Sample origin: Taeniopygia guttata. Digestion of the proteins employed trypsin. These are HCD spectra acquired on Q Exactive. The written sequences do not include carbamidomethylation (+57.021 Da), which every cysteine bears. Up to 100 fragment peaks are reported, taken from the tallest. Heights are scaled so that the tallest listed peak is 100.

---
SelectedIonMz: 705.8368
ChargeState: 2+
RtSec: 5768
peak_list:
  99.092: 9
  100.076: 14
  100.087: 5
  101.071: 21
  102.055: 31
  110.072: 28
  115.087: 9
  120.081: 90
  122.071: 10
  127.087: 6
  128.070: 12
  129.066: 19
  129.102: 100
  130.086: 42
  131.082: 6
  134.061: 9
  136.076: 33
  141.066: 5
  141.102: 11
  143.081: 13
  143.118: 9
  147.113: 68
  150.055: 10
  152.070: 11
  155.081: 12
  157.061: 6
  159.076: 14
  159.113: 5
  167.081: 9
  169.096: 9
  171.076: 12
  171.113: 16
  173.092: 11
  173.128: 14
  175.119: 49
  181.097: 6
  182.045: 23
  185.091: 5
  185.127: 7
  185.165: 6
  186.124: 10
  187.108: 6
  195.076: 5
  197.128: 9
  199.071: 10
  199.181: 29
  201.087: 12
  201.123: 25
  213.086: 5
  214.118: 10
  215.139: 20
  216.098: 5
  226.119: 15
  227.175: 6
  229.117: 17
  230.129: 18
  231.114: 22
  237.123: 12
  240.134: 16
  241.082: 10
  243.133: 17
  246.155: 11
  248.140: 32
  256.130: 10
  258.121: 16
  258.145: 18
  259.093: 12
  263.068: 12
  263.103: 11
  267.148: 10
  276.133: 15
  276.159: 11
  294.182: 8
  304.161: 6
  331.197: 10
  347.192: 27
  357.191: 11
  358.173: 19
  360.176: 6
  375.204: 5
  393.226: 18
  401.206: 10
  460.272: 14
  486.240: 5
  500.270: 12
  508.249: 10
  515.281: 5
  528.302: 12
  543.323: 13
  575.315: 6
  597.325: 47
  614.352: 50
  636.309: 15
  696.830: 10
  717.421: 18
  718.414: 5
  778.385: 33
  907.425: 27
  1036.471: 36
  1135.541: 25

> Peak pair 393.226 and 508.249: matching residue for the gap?
The difference is 115.023, which corresponds to aspartate (D), residue mass 115.027.

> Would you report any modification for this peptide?
No, none.

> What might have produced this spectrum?
QFVEEAAQDFAR 0.99

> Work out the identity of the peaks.
120.081: imm. F; 175.119: y1; 1036.471: y9; 778.385: y7; 248.140: a2; 102.055: imm. E; 907.425: y8; 1135.541: y10; 101.071: a1; 358.173: b3-NH3; 393.226: y3; 258.121: b2-H2O; 276.133: b2; 636.309: y5; 357.191: b3-H2O; 246.155: y2; 696.830: parent-H2O²⁺; 508.249: y4; 486.240: b4-H2O; 375.204: b3

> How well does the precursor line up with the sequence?
Error in ppm: +1.1 (calculated m/z 705.8360).